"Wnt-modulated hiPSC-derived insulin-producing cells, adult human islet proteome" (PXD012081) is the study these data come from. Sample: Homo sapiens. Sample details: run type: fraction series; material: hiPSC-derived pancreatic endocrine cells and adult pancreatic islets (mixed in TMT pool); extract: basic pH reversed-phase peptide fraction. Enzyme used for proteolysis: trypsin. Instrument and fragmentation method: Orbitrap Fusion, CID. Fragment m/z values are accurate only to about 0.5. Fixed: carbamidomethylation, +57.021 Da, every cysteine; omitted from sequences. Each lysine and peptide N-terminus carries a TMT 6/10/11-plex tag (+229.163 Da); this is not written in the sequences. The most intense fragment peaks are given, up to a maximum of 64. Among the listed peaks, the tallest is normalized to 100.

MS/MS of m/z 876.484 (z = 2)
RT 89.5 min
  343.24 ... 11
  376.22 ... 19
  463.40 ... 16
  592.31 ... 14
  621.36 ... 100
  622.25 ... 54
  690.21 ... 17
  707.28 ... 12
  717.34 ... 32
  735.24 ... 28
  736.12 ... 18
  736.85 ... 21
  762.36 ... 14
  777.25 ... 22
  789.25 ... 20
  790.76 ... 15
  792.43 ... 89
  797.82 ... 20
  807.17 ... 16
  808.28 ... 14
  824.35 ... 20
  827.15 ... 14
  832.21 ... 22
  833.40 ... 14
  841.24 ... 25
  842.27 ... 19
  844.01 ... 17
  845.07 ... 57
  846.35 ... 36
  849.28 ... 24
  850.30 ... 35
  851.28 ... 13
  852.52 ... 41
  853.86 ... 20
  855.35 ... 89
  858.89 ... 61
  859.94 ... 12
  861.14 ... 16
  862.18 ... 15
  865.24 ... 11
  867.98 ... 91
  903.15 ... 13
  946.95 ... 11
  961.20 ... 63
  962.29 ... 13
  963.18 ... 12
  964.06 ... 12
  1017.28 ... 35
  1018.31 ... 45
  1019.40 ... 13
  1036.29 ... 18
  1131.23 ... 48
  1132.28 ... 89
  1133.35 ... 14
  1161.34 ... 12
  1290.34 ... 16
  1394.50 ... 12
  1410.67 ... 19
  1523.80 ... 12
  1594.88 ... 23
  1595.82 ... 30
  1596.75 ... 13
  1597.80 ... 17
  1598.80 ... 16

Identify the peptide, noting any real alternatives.
LYDNPLTNESK
Reliability: 99%

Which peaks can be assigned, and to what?
343.24 → b1
376.22 → y1
592.31 → y3
621.36 → b3
622.25 → b3 isotope
707.28 → a4
717.34 → b4-H2O
735.24 → b4
789.25 → y5-H2O
807.17 → y5
832.21 → b5
833.40 → b5 isotope
1017.28 → y7
1131.23 → y8

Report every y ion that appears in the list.
y1, y3, y5, y7 and y8.